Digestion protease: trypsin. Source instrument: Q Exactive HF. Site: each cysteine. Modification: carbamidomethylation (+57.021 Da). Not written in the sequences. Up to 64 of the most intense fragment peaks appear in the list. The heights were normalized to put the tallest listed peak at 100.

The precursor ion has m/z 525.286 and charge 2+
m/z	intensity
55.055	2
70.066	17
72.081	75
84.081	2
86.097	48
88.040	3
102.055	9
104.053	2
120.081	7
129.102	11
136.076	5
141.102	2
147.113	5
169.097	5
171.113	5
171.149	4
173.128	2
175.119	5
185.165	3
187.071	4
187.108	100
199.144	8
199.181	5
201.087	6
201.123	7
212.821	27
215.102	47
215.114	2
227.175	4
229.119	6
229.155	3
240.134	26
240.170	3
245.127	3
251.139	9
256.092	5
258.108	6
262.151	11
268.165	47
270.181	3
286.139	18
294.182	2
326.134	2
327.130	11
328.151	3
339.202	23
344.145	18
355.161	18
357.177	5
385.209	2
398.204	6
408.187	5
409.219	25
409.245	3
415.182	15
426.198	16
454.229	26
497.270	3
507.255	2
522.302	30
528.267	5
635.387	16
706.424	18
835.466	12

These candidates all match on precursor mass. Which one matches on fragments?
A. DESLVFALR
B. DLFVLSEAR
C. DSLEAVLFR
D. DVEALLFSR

Answer D: DVEALLFSR. Matched b and y ions: 1 for A, 2 for B, 1 for C and 11 for D.

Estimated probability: 99%
Peak identities: 72.081: imm V | 86.097: imm L/I | 88.040: a_1+ | 102.055: imm E | 120.081: imm F | 175.119: y_1+ | 187.108: a_2+ | 199.181: internal LL-CO | 201.087: internal EA | 201.123: internal VE-CO | 215.102: b_2+ | 227.175: internal LL | 229.119: internal VE | 245.127: y_2-NH3+ | 262.151: y_2+ | 326.134: b_3-H2O+ | 344.145: b_3+ | 409.219: y_3+ | 415.182: b_4+ | 522.302: y_4+ | 528.267: b_5+ | 635.387: y_5+ | 706.424: y_6+ | 835.466: y_7+